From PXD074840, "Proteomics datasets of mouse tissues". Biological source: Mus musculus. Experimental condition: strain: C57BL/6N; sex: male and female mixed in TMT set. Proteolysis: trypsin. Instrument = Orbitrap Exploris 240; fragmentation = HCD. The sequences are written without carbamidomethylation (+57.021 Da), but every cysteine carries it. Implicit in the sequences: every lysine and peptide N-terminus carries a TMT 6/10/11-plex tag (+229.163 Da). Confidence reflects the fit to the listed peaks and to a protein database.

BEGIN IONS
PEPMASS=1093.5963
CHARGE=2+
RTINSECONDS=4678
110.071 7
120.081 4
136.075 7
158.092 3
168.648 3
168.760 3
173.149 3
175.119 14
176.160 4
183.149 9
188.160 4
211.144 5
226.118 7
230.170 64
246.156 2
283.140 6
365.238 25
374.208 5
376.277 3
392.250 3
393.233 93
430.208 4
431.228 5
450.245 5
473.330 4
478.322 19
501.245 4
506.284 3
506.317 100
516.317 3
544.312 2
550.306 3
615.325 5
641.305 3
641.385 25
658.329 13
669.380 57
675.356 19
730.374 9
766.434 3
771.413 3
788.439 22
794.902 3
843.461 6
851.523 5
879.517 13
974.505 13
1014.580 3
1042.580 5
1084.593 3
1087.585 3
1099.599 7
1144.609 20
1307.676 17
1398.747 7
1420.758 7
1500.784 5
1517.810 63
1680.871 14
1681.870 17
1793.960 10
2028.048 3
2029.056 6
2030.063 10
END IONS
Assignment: YLYPLYGLGELPQGFAR
Match probability: 99%
Next best: none found
Formula: C103[13C]4H157N22[15N]O26 | Monoisotopic mass: 2185.1775 Da | Error: +0.3 ppm | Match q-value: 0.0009 | Measured neutral mass: 2185.178 Da | Peptide ends: one end was not made by the enzyme | Order not shown by the fragments: G9-E10, P12-Q13
Assigned peaks: y1 at 175.119, y2 at 246.156, y4 at 450.245, y6 at 675.356, y7 at 788.439, y9 at 974.505, y10 at 1087.585, y11 at 1144.609, y12 at 1307.676, y13 at 1420.758, y14 at 1517.810, y15 at 1680.871, b1 at 393.233, b2 at 506.317, b3 at 669.380, b4 at 766.434, b5 at 879.517, b6 at 1042.580, b7 at 1099.599, b10 at 1398.747, b14 at 1793.960, y1-NH3 at 158.092, y6-NH3 at 658.329, y7-NH3 at 771.413, y14-NH3 at 1500.784, a1 at 365.238, a2 at 478.322, a3 at 641.385, a5 at 851.523, a6 at 1014.580, precursor-H2O²⁺ at 1084.593, int PL-CO at 183.149, int PL at 211.144, int PQ at 226.118, int PQG at 283.140, int LYP at 374.208, int PQGF at 430.208, int PLYG at 431.228, int PQGFA at 501.245, int PLYGL at 544.312, imm F at 120.081, imm Y at 136.075, tag ion at 230.170, y15 13C at 1681.870